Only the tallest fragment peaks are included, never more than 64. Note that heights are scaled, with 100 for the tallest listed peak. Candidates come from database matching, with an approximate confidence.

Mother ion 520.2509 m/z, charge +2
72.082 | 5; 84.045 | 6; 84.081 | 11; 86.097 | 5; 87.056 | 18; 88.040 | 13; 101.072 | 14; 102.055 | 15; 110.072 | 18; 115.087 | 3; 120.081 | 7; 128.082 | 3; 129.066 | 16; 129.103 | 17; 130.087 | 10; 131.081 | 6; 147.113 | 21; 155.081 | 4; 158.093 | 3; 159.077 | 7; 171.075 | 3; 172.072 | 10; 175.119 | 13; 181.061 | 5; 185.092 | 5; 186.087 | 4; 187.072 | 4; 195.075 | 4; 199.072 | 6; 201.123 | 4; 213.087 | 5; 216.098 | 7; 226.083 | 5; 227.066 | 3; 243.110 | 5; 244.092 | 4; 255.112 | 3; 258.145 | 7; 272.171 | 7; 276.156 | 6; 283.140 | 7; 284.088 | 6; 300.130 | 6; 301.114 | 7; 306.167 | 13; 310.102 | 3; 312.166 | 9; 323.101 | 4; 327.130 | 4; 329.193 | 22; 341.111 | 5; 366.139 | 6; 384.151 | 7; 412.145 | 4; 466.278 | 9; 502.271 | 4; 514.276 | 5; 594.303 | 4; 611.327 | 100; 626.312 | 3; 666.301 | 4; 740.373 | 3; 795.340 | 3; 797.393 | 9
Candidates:
  GANGEPGQPGR (0.99)
Modifications: none | Molecular formula: C41H66N16O16 | Calculated mass: 1038.4843 Da | Bonds covered: 7 of 10 | Protein match: Nematode cuticle collagen N-terminal domain-containing protein (col-119, Q18799) | Location: 239-249 | Residues whose order the peaks leave open: G1-A2, G7-Q8, P9-G10
Matched peaks:
- y1, 175.119
- y3, 329.193
- y5, 514.276
- y6, 611.327
- y6++, 306.167
- y7, 740.373
- y8, 797.393
- b2, 129.066
- b3, 243.110
- b4, 300.130
- y1-NH3, 158.093
- y3-NH3, 312.166
- y6-NH3, 594.303
- b3-NH3, 226.083
- b5-NH3, 412.145
- a2, 101.072
- int(PG), 155.081
- int(GE-CO), 159.077
- int(NG), 172.072
- int(AN), 186.087
- int(GE), 187.072
- int(PGQ), 283.140
- int(NGE), 301.114
- immonium E-H2O, 84.045
- immonium N, 87.056
- immonium E, 102.055

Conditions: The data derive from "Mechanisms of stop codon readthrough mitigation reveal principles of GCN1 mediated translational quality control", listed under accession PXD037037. The study covers Caenorhabditis elegans and Homo sapiens. Protein digestion was performed with trypsin. Instrument: Q Exactive HF, HCD.